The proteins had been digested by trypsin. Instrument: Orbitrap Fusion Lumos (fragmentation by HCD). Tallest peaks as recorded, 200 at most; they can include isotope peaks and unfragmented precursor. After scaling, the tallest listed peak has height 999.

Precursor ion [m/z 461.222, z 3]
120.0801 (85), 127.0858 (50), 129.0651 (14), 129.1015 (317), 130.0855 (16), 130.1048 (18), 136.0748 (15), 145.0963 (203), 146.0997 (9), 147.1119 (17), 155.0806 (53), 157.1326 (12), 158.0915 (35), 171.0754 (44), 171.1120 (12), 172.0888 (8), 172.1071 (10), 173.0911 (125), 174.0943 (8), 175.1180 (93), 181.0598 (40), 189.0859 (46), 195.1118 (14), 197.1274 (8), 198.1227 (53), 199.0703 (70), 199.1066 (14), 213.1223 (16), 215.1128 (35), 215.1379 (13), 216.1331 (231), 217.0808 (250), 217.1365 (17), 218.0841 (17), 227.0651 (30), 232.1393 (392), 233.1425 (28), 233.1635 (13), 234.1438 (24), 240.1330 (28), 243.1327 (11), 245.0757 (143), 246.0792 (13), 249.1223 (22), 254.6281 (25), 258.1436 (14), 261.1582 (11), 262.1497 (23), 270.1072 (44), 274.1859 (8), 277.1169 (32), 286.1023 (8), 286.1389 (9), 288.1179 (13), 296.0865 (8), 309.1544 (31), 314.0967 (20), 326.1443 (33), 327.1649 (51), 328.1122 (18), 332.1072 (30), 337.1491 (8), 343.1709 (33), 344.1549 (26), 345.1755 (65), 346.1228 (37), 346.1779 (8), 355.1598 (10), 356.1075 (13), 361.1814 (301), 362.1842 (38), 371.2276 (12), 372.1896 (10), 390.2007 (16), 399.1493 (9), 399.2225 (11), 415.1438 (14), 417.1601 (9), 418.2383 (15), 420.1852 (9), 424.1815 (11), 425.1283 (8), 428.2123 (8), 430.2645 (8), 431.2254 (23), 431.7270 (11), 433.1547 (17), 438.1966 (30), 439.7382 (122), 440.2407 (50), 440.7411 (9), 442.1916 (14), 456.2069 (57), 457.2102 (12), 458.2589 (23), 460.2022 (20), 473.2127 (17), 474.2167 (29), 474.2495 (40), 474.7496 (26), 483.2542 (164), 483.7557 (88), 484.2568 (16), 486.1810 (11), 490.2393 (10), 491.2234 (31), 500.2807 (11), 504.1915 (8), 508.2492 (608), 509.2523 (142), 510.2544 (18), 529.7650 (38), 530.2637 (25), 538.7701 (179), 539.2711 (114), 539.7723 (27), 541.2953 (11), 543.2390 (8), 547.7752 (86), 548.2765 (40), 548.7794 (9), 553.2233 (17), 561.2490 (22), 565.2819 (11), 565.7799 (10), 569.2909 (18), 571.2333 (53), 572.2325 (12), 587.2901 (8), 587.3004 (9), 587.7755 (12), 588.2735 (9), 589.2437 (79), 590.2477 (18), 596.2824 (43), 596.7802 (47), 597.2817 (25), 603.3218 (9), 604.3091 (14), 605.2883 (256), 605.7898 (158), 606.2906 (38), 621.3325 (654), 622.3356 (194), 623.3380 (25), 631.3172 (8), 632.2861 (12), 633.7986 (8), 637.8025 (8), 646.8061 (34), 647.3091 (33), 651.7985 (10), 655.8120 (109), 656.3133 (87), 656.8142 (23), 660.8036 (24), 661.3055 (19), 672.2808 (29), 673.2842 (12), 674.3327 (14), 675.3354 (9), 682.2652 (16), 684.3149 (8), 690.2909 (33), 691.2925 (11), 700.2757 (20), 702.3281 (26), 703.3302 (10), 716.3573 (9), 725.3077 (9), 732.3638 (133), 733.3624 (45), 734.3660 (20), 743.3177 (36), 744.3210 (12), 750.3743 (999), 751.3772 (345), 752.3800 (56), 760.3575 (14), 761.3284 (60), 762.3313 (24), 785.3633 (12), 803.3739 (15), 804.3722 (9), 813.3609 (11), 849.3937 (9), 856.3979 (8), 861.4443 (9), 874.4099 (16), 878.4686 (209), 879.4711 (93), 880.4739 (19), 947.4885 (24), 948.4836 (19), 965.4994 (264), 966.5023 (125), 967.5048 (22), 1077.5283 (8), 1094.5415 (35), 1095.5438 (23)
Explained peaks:
imm. F	120.0801
a2+	145.0963
a2+ isotope	146.0997
b2-H2O+	155.0806
y1-NH3+	158.0915
y3-H2O++	172.0888
b2+	173.0911
b2+ isotope	174.0943
y1+	175.1180
int TD-CO	189.0859
int SK-H2O	198.1227
int TD-H2O	199.0703
y2-NH3+	215.1128
int EL-CO	215.1379
int SK	216.1331
int TD	217.0808
int SK isotope	217.1365
int TD isotope	218.0841
int DE-H2O	227.0651
y2+	232.1393
y2+ isotope	233.1425
int LF-CO	233.1635
int KE-H2O	240.1330
int EL	243.1327
int DE	245.0757
int DE isotope	246.0792
int FE-CO	249.1223
y4++	254.6281
int KE	258.1436
int LF	261.1582
b3-H2O+	270.1072
int FE	277.1169
b3+	288.1179
int DES-H2O	314.0967
int ESK-H2O	327.1649
int TDE-H2O	328.1122
int DES	332.1072
y3-H2O+	343.1709
y3-NH3+	344.1549
int ESK	345.1755
int TDE	346.1228
int ESK isotope	346.1779
y3+	361.1814
y3+ isotope	362.1842
int KEL	371.2276
int ELF-H2O	372.1896
int ELF	390.2007
b4-H2O+	399.1493
b4+	417.1601
y7-NH3++	431.2254
y7-NH3++ isotope	431.7270
int TDES	433.1547
y7++	439.7382
y7++ isotope	440.2407
y7++ 2nd isotope	440.7411
int SKEL	458.2589
int DESK	460.2022
int ESKE	474.2167
y8-H2O++	474.2495
y8-H2O++ isotope	474.7496
y8++	483.2542
y8++ isotope	483.7557
y8++ 2nd isotope	484.2568
b5-H2O+	486.1810
y4-H2O+	490.2393
y4-NH3+	491.2234
b5+	504.1915
y4+	508.2492
y4+ isotope	509.2523
y4+ 2nd isotope	510.2544
y9-H2O++	538.7701
y9-H2O++ isotope	539.2711
y9-H2O++ 2nd isotope	539.7723
y9++	547.7752
y9++ isotope	548.2765
y9++ 2nd isotope	548.7794
y10-H2O++	596.2824
y10-NH3++	596.7802
y10-NH3++ isotope	597.2817
y5-H2O+	603.3218
y5-NH3+	604.3091
y10++	605.2883
y10++ isotope	605.7898
y10++ 2nd isotope	606.2906
y5+	621.3325
y5+ isotope	622.3356
y5+ 2nd isotope	623.3380
b6+	632.2861
y11-H2O++	646.8061
y11-H2O++ isotope	647.3091
y11++	655.8120
y11++ isotope	656.3133
y11++ 2nd isotope	656.8142
y6-H2O+	732.3638
y6-H2O+ isotope	733.3624
y6-H2O+ 2nd isotope	734.3660
b7-H2O+	743.3177
b7-H2O+ isotope	744.3210
y6+	750.3743
y6+ isotope	751.3772
y6+ 2nd isotope	752.3800
b7+	761.3284
b7+ isotope	762.3313
b8-H2O+	856.3979
y7-NH3+	861.4443
b8+	874.4099
y7+	878.4686
y7+ isotope	879.4711
y7+ 2nd isotope	880.4739
y8-H2O+	947.4885
y8-H2O+ isotope	948.4836
y8+	965.4994
y8+ isotope	966.5023
y8+ 2nd isotope	967.5048
y9+	1094.5415
y9+ isotope	1095.5438
Candidate: ATDESKELFEGR - near certain
Mods: none | Chemical formula: C58H92N16O23 | Monoisotopic mass: 1380.6521 Da | Matched intensity: 84% | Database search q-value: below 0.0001